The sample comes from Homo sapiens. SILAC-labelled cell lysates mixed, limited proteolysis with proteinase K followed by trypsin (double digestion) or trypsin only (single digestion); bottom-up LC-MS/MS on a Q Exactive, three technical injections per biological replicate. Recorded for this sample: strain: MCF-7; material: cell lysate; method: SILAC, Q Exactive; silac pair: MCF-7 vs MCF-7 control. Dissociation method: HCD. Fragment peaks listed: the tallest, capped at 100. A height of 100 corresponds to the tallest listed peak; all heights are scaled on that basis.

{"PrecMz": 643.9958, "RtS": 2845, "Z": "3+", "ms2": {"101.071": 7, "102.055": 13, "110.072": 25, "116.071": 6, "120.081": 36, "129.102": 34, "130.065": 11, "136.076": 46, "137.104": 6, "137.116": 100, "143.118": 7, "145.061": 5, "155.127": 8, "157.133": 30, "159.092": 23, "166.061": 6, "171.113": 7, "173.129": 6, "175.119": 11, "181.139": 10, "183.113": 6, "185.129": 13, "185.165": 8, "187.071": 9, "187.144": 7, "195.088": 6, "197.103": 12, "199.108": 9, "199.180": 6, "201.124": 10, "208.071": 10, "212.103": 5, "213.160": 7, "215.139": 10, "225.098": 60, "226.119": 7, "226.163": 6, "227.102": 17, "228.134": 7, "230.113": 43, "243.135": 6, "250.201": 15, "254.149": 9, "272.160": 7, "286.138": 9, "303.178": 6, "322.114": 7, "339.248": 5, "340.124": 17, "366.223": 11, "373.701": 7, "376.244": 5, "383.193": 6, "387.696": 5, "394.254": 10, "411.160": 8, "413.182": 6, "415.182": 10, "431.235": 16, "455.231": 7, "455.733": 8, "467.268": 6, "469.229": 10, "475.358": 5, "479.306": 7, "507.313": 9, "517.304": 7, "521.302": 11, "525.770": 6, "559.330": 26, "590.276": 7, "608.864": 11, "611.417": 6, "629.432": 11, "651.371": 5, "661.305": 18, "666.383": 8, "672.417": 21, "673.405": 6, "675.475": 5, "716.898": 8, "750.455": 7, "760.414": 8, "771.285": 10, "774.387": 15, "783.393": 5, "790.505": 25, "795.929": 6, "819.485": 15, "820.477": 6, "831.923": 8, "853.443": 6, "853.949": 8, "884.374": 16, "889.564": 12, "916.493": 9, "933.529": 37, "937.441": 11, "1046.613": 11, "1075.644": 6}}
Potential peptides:
- SHDASTN[Deamidated]GLINFIKQQR: confident, 99%
Molecular formula: C82H132N26O28 | Mass error: -2.5 ppm | Backbone bonds with an ion: 15 of 16 | Source protein: Glucose-6-phosphate isomerase (GPI, P06744) | Position in protein: 537-553 | Measured neutral mass: 1928.966 Da
What each peak is: [(101.071, "immonium Q"), (110.072, "immonium H"), (120.081, "immonium F"), (175.119, "y1"), (197.103, "a2"), (225.098, "b2"), (286.138, "internal N[Deamidated]GL"), (303.178, "y2"), (322.114, "b3-H2O"), (340.124, "b3"), (411.160, "b4"), (431.235, "y3"), (467.268, "y7²⁺"), (559.330, "y4"), (608.864, "y10²⁺"), (666.383, "y11²⁺"), (672.417, "y5"), (716.898, "y12²⁺"), (760.414, "y13²⁺"), (771.285, "b8"), (795.929, "y14²⁺"), (819.485, "y6"), (853.443, "y15²⁺"), (853.949, "y15²⁺+i"), (884.374, "b9"), (916.493, "y7-NH3"), (933.529, "y7"), (1046.613, "y8")]